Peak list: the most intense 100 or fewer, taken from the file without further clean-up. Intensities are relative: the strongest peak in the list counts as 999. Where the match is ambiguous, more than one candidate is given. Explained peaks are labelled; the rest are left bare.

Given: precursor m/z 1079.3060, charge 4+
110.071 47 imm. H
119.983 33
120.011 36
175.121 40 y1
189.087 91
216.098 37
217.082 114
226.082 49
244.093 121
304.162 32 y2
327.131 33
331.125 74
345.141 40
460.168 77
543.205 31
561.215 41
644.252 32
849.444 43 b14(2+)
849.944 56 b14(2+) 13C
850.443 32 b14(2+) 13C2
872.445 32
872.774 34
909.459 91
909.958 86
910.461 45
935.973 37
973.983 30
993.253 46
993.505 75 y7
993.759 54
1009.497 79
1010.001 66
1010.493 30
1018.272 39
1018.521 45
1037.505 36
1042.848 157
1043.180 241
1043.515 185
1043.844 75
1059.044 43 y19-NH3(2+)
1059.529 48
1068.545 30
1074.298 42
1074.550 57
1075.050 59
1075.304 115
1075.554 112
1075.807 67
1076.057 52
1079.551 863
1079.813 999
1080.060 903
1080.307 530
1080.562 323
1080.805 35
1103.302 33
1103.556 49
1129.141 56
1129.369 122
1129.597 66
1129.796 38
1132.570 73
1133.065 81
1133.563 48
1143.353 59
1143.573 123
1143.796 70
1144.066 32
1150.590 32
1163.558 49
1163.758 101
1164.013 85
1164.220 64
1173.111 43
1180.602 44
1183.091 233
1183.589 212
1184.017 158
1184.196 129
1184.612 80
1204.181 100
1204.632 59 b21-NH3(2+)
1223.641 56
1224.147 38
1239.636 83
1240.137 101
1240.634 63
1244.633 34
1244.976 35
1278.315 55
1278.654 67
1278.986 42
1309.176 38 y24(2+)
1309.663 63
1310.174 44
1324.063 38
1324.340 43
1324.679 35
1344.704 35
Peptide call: VFVHTNKNFRLPEDGDTPIIMVGPGTGIAPFRAFWEER
Match confidence: 60%
Runners-up: another sequence or form (prob. 40%)
Measured neutral mass: 4313.195 Da

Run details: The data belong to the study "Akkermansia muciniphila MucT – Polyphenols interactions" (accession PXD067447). Origin (species): Akkermansia muciniphila ATCC BAA-835. Conditions of this sample: strain: MucT (ATCC BAA-835); material: cells; medium: basal medium; treatment: vehicle control; time: 12 h. Proteins were digested with trypsin. Peptides were fragmented with HCD and the spectra were recorded on Orbitrap Exploris 480.